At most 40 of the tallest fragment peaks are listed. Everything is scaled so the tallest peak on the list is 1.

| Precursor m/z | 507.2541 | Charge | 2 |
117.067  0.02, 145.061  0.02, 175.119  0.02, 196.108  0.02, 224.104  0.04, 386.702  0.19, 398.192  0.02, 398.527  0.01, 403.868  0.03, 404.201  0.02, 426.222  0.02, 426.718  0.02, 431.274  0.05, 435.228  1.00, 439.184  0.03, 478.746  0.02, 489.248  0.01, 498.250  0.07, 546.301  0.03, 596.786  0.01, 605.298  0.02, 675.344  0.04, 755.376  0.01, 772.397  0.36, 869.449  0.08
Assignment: GSPPEDKQR (confident)
Modified residues: none
Chemical formula: C41H68N14O16
Explained intensity: 94%
Cleavages seen: 7 of 8
Fragment ions:
y1	175.119
y3	431.274
y4	546.301
y5	675.344
y6	772.397
y6^2+	386.702
y7	869.449
y7^2+	435.228
y8^2+	478.746
b2	145.061
y6-17	755.376
y7-18^2+	426.222
y7-17^2+	426.718
b3-18	224.104
a2	117.067
precursor-18^2+	498.250
int(PPED)	439.184

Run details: The biological material was derived from Danio rerio. Experimental condition: material: gastrointestinal tract. Protease for the digest: trypsin. The measurements used Q Exactive HF as the mass spectrometer and HCD for fragmentation.